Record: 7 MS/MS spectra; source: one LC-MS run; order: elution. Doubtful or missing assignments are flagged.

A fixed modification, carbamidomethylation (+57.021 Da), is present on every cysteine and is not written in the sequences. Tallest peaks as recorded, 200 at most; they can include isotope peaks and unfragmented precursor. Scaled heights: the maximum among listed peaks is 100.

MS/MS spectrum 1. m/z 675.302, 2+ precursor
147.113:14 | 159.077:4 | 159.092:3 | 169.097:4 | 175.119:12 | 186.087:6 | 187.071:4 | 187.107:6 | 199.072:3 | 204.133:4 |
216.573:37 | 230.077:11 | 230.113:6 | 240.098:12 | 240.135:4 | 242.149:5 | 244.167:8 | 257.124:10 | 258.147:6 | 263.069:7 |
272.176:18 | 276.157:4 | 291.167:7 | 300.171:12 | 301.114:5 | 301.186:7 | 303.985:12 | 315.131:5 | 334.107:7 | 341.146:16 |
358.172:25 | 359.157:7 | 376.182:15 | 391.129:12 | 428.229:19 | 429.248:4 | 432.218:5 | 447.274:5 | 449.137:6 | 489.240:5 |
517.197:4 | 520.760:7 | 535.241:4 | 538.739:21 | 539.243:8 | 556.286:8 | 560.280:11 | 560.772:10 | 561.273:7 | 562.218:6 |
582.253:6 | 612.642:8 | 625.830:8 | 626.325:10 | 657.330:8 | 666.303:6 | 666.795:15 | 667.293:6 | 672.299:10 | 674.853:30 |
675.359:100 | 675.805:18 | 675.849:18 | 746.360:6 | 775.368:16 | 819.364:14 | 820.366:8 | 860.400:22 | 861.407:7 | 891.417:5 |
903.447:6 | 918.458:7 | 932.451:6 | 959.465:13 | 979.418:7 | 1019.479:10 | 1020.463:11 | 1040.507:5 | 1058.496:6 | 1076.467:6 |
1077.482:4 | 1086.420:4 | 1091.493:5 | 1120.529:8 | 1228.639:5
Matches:
1) NDTSLFHDESGK (99%)
Formula: C56H84N16O23 | Theoretical neutral mass: 1348.5895 Da | Share of listed intensity explained: 17% | Protein's organism: Bos taurus | Neutral mass: 1348.589 Da | Order taken from the database: N1-D2, D8-E9
Peaks accounted for: p-NH3^2 666.80, y(7) 819.36, y(1) 147.11, b(2) 230.08, y(9) 1019.48, y(6) 672.30, y(10)^2 560.77, y(7) isotope 820.37, y(10) 1120.53, y(10)^2 isotope 561.27, y(3) 291.17, p-H2O^2 666.30, y(8) 932.45, y(2)-NH3 187.11, p-NH3^2 isotope 667.29, y(5) 535.24, y(2) 204.13

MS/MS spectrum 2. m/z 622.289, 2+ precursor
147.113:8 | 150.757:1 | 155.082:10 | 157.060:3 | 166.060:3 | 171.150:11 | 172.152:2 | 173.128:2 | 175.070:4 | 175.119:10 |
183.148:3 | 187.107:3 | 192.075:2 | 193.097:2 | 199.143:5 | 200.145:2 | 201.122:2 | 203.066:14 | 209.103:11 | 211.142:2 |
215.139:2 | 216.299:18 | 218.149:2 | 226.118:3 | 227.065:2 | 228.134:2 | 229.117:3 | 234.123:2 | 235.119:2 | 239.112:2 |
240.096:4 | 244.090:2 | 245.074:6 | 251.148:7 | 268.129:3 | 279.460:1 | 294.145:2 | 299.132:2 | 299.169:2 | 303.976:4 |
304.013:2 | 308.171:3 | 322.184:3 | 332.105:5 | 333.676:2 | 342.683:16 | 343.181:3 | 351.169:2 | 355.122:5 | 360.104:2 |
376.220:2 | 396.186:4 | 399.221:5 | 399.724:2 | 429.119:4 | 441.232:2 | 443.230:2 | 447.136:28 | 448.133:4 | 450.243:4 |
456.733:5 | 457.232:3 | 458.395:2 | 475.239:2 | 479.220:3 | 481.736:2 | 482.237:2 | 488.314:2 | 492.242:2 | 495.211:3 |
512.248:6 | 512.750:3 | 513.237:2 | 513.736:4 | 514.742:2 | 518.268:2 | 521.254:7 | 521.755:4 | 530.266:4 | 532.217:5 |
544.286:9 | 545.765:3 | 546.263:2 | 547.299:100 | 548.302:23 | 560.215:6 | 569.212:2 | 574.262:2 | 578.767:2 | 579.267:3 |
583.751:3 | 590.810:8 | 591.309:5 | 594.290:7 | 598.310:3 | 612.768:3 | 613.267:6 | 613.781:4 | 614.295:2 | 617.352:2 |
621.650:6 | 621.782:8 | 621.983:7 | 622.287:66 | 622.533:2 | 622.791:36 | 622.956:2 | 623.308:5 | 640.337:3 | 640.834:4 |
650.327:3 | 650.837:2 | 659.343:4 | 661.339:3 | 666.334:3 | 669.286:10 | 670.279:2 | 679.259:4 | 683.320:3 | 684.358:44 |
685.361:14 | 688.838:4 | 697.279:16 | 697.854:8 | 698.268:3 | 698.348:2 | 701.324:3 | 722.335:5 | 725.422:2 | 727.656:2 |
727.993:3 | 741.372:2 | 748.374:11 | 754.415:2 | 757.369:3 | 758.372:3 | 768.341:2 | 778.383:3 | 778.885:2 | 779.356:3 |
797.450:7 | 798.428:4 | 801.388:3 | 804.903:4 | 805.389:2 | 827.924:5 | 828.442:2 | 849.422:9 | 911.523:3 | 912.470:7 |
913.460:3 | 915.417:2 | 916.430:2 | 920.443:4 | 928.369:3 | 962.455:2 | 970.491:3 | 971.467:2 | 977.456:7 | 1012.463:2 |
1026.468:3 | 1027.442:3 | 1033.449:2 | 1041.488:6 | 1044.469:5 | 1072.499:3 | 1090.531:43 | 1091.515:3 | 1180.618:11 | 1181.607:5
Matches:
1) SDEDIHPQFR (99%)
Formula: C53H78N16O19 | Theoretical neutral mass: 1242.5629 Da | Share of listed intensity explained: 49% | Protein's organism: Bos taurus | Neutral mass: 1242.563 Da | Order taken from the database: none
Peaks accounted for: y(4) 547.30, p^2 622.29, y(5) 684.36, p^2 isotope 622.79, b(4) 447.14, y(4) isotope 548.30, b(6) 697.28, y(5)^2 342.68, y(5) isotope 685.36, b(2) 203.07, a(6) 669.29, y(1) 175.12, y(7) 912.47, y(6) 797.45, y(8)^2 521.25, int. IH 251.15, y(8)-H2O^2 512.25, b(5) 560.22, y(7)^2 456.73, b(3) 332.11, y(6)^2 399.22, a(2) 175.07, y(8)^2 isotope 521.76, b(6)-H2O 679.26, p-NH3^2 613.78, y(4)-NH3 530.27, y(3) 450.24, b(4)-H2O 429.12, y(7)^2 isotope 457.23, int. PQ 226.12, y(2) 322.18, y(5)^2 isotope 343.18, y(8)-H2O^2 isotope 512.75, y(9)^2 isotope 579.27, int. DI 229.12, int. DED 360.10, y(6)^2 isotope 399.72, y(9)^2 578.77, int. DI-CO 201.12, int. HP 235.12

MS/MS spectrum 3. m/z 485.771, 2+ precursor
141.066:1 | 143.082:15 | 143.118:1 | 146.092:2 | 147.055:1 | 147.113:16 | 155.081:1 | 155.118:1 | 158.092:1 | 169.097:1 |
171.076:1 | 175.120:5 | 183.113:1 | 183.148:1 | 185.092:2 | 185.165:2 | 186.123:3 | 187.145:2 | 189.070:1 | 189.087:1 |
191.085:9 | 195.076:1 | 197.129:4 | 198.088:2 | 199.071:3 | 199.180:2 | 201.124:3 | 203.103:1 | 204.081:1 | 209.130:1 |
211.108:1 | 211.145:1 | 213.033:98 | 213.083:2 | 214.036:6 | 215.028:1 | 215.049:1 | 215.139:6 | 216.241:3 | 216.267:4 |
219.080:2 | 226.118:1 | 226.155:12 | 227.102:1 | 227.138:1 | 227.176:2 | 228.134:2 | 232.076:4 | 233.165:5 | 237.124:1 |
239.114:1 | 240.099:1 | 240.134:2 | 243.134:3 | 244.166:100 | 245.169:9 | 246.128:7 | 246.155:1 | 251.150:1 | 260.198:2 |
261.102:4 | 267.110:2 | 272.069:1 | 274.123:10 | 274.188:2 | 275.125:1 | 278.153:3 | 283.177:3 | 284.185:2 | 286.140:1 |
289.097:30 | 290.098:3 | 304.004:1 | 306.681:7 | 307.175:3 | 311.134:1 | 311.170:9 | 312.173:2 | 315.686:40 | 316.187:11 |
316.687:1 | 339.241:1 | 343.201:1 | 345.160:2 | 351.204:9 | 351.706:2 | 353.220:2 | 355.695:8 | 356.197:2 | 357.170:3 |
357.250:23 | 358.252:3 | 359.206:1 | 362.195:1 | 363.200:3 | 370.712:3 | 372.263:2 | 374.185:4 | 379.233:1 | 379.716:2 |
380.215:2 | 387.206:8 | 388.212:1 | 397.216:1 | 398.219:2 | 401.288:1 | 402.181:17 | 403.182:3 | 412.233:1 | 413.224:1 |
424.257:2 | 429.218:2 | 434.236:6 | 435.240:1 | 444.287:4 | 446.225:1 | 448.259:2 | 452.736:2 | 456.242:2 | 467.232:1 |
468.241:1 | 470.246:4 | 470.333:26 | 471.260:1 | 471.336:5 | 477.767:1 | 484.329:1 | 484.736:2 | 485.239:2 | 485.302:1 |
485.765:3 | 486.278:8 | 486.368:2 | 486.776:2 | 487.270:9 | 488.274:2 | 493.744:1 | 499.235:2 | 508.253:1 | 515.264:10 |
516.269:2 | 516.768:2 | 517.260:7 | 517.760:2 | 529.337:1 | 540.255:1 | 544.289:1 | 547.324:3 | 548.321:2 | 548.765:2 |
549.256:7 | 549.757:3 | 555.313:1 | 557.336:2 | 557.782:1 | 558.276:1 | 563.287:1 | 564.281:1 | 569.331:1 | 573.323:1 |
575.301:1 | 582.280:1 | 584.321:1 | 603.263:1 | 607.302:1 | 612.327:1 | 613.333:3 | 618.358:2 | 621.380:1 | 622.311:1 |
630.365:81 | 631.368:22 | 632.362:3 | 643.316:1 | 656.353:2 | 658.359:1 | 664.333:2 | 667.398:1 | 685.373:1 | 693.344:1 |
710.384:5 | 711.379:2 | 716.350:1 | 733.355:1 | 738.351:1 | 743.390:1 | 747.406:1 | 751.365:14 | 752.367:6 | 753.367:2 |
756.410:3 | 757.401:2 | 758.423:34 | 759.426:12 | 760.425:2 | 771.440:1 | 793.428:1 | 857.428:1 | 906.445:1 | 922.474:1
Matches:
1) FIHEPSLK (85%)
2) FIHESPLK (5%)
These differ by one swap of neighbours.
Formula: C46H71N11O12 | Theoretical neutral mass: 969.5284 Da | Share of listed intensity explained: 5% | Protein's organism: Bos taurus | Neutral mass: 969.527 Da | Order taken from the database: P5-S6
Peaks accounted for, taking the likeliest candidate: y(1) 147.11, y(6)^2 355.70, a(2) 233.17, y(6) 710.38, y(4) 444.29, y(6)^2 isotope 356.20, b(3) 398.22, y(2) 260.20, y(5) 573.32, b(6)-H2O 693.34, y(5)-H2O 555.31, y(7)^2 412.23

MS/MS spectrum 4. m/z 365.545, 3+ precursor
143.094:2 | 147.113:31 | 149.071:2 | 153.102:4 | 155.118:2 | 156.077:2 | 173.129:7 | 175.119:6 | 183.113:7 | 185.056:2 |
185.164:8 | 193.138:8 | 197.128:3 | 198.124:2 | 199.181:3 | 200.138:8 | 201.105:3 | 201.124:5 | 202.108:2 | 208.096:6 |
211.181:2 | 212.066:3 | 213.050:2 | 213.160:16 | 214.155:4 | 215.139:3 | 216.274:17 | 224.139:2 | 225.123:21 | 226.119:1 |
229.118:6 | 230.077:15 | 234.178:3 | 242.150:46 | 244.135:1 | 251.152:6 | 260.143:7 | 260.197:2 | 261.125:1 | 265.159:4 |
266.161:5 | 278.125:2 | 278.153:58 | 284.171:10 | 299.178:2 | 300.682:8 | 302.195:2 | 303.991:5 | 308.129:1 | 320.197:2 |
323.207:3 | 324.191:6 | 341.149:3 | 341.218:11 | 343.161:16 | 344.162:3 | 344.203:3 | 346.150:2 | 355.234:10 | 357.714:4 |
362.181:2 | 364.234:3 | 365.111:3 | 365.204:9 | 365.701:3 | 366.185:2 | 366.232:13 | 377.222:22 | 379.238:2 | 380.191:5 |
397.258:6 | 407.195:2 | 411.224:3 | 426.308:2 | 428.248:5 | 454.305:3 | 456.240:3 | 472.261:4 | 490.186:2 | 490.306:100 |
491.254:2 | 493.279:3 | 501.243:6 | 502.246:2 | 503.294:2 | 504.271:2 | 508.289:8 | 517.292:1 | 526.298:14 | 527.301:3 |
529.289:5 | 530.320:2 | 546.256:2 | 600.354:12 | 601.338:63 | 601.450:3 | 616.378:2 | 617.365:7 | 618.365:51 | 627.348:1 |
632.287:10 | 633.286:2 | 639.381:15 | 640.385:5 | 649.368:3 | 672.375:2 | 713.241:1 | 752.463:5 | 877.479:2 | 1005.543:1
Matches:
1) LDNIIEIHK (90%)
Formula: C49H83N13O15 | Theoretical neutral mass: 1093.6132 Da | Share of listed intensity explained: 17% | Protein's organism: Bos taurus | Neutral mass: 1093.613 Da | Order taken from the database: L1-D2
Peaks accounted for: y(1) 147.11, b(3) 343.16, y(5) 639.38, y(4) 526.30, y(2) 284.17, y(4)-H2O 508.29, y(3) 397.26, b(2) 229.12, a(4) 428.25, y(2)-H2O 266.16, y(5) isotope 640.39, y(6) 752.46, a(2) 201.12, b(4) 456.24, y(4) isotope 527.30, b(3) isotope 344.16, y(5)^2 320.20

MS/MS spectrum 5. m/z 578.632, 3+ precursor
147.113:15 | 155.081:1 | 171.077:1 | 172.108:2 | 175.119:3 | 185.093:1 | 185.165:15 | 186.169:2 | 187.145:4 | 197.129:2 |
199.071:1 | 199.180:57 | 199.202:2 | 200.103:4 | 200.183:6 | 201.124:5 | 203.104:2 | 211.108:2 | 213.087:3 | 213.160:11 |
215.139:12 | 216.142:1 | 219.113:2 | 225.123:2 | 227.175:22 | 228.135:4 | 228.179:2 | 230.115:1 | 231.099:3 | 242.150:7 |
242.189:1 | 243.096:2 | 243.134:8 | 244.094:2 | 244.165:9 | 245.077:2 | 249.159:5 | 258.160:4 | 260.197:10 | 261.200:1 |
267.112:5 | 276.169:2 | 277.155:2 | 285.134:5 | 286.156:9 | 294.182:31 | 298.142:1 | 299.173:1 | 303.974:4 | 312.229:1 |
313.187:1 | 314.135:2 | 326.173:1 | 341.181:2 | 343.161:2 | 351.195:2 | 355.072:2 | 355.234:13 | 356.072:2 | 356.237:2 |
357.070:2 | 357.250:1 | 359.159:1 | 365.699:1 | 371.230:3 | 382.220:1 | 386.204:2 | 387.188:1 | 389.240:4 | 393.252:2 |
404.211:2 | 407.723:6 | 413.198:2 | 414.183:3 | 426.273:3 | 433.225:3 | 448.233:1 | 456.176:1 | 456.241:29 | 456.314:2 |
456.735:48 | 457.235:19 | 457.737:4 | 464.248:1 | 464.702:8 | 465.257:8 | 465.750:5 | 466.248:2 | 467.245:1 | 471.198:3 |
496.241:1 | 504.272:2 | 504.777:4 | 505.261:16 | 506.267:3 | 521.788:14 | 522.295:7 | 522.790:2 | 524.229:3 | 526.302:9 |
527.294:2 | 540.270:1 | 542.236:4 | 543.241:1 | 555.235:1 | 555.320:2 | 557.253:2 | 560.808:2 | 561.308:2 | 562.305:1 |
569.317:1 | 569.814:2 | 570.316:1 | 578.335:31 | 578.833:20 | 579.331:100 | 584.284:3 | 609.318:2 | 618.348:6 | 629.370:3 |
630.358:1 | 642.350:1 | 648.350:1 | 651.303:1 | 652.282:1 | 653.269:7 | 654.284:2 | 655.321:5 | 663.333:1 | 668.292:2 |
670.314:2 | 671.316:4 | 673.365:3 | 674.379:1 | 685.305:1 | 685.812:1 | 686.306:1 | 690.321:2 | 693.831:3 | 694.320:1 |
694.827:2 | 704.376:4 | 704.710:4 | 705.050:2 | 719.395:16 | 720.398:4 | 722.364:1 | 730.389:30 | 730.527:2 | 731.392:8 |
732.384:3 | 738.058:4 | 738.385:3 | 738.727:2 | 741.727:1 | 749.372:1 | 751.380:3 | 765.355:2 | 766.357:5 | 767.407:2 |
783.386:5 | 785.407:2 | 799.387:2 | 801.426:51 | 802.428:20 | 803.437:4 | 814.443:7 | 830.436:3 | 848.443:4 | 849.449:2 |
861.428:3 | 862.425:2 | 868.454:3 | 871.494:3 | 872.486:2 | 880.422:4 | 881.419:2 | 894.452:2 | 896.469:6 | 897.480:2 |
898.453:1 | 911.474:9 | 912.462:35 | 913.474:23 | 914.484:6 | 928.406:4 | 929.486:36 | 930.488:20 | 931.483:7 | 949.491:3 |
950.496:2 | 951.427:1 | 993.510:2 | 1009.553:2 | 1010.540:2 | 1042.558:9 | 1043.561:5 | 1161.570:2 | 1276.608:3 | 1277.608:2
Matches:
1) VLVQDTETETLTQEK (90%)
Formula: C73H124N18O30 | Theoretical neutral mass: 1732.8731 Da | Share of listed intensity explained: 10% | Protein's organism: Bos taurus | Neutral mass: 1732.874 Da | Order taken from the database: V1-L2, Q4-D5, T6-E7, Q13-E14
Peaks accounted for: y(4) 505.26, y(6) 719.40, a(2) 185.17, y(1) 147.11, b(2) 213.16, y(5) 618.35, y(6) isotope 720.40, y(7) 848.44, y(7)-H2O 830.44, y(4) isotope 506.27, y(8) 949.49, b(8)-H2O 868.45, y(11)-H2O 1276.61, y(11)-H2O isotope 1277.61, b(7)-H2O 767.41, y(3) 404.21, y(8) isotope 950.50, y(3)-H2O 386.20, y(6)-H2O^2 351.20, b(5) 555.32, b(7) 785.41, y(7) isotope 849.45, a(2) isotope 186.17, y(10)-H2O 1161.57, b(3) 312.23, y(3)-NH3 387.19

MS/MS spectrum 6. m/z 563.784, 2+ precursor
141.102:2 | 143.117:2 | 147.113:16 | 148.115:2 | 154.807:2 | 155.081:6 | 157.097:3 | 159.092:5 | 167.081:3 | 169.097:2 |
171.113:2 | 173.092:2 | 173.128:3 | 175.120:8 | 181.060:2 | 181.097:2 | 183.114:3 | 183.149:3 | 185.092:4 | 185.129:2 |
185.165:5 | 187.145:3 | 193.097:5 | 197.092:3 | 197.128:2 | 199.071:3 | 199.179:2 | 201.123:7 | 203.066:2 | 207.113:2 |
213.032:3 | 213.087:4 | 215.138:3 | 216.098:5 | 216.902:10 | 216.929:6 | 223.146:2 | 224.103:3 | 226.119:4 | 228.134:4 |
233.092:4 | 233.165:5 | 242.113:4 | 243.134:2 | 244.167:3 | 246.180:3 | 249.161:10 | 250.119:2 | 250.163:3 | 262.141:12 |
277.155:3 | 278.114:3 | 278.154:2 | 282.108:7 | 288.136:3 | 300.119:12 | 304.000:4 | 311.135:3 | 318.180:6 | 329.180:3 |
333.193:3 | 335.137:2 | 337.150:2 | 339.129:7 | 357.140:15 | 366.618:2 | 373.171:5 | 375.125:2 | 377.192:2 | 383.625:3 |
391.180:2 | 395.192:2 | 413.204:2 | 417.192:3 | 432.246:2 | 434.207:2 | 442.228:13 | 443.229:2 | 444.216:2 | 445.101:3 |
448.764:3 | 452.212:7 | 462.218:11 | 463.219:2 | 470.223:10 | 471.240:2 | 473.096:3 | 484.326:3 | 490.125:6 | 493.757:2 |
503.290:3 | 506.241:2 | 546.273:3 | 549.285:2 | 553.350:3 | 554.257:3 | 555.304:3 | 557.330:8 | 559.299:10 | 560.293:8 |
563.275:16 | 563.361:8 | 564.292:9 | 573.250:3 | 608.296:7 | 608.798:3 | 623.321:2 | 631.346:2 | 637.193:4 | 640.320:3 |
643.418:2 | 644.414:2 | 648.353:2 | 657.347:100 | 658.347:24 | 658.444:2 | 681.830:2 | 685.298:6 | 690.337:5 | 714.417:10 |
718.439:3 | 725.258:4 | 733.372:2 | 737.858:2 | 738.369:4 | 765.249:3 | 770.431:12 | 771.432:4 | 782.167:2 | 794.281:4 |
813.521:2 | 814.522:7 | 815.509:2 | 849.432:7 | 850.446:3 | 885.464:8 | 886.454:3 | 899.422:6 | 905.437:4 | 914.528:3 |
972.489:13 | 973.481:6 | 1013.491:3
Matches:
1) GPSDLPGAAWR (99%)
Formula: C50H75N15O15 | Theoretical neutral mass: 1125.5567 Da | Share of listed intensity explained: 38% | Protein's organism: Bos taurus | Neutral mass: 1125.553 Da | Order taken from the database: G1-P2, G7-W10
Peaks accounted for: y(6) 657.35, y(6) isotope 658.35, b(4) 357.14, a(5) 442.23, y(9) 972.49, y(7) 770.43, int. PSD 300.12, b(5) 470.22, y(8) 885.46, y(1) 175.12, y(5) 560.29, b(5)-H2O 452.21, b(4)-H2O 339.13, int. PSD-H2O 282.11, b(2) 155.08, imm(W) 159.09, int. PGA 226.12, b(3) 242.11, y(7) isotope 771.43, b(3)-H2O 224.10, y(6)-NH3 640.32, y(6)^2 329.18, int. PSDL 413.20, a(5) isotope 443.23

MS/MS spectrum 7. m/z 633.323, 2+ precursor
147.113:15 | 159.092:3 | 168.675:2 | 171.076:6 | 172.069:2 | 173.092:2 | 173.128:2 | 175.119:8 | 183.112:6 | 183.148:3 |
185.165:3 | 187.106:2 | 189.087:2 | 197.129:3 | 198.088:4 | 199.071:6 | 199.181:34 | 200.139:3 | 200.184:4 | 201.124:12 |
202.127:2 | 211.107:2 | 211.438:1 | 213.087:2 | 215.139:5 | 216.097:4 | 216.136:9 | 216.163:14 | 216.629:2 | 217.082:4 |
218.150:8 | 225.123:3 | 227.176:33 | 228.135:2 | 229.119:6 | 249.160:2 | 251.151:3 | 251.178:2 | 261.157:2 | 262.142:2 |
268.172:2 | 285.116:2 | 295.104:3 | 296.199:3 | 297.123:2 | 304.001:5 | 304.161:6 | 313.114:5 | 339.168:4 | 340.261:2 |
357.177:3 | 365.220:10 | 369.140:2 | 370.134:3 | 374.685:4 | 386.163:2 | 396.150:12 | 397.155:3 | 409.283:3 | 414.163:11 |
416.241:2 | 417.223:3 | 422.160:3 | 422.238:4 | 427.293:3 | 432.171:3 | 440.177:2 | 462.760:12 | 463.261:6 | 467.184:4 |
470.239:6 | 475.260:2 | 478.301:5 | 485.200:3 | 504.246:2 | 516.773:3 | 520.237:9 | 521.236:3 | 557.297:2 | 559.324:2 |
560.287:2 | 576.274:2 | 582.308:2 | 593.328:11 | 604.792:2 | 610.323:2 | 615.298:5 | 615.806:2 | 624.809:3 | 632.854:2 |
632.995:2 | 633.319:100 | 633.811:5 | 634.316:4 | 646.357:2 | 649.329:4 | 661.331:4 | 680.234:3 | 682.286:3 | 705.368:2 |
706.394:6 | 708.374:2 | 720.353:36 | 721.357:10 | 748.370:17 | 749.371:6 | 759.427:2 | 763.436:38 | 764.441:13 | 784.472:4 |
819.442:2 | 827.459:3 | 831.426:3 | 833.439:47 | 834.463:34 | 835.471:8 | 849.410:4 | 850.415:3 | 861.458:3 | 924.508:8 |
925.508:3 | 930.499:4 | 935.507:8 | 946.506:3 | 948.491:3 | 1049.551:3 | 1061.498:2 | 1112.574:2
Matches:
1) ESNTAGLDIFAK (65%)
2) ESNTAGIDIFAK (35%)
Leucine and isoleucine cannot be told apart here.
Neutral mass: 1264.631 Da
Peaks accounted for, taking the likeliest candidate: p^2 633.32, y(7) 763.44, y(8) 834.46, y(1) 147.11, y(7) isotope 764.44, y(2)-NH3 201.12, y(5) 593.33, b(4)-H2O 414.16, y(3) 365.22, y(2) 218.15, y(9) 935.51, y(8) isotope 835.47, b(2)-H2O 199.07, b(3)-H2O 313.11, y(4) 478.30, b(2) 217.08, y(2)-H2O 200.14, y(10) 1049.55, b(5)-H2O 485.20, p-NH3^2 624.81, int. AGLD 357.18, y(10)-NH3^2 516.77, b(4) 432.17, y(11)-NH3^2 560.29, a(2) 189.09, y(2)-NH3 isotope 202.13

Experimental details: Species: Bos taurus. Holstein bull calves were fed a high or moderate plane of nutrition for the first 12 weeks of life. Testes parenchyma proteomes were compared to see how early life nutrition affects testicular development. Conditions of this sample: material: testes parenchyma. The peptides come from proteins digested with trypsin. Precursors were fragmented using HCD; instrument: Q Exactive.